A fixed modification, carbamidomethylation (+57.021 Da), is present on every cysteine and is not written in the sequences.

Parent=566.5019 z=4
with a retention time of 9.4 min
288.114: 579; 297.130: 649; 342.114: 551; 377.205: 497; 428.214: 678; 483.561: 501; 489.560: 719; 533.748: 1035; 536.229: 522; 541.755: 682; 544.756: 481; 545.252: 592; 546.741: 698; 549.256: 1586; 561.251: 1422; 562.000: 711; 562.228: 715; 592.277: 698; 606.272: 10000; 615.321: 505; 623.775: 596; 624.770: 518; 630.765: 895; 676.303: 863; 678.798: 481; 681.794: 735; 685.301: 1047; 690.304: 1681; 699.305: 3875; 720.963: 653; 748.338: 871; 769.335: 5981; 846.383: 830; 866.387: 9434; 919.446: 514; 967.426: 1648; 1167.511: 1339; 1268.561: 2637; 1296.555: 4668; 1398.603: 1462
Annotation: 377.205: y_3, 549.256: y_5, 606.272: y_6, 769.335: y_7, 866.387: y_8, 967.426: y_9, 846.383: b_7, 1167.511: b_10, 1296.555: b_11, 699.305: b_12 2+, 546.741: b_9-H2O 2+, 690.304: b_12-H2O 2+, 1268.561: a_11, 562.000: precursor-H2O 4+
Rank 1: DKEEDKTTYGETPYGGDTEK (confidence 90%)
PTMs: none
Formula: C95H143N23O41
Error: -1.2 ppm
Backbone bonds with an ion: 8 of 19
Measured neutral mass: 2261.978 Da
Order not fixed by the main ion series: D1-T7, T8-G10, G16-D17, T18-K20

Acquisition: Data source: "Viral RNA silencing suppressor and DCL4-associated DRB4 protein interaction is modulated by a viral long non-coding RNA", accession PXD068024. The material is from Nicotiana benthamiana. Sample conditions: material: leaf; treatment: TurboID-EYFP-p14 (bait); extract: streptavidin enrichment of biotinylated proteins; dose: 200 µM biotin; time: 40 h post-infiltration plus 6 h biotin; method: timsTOF Pro 2, DDA. Protease used: trypsin.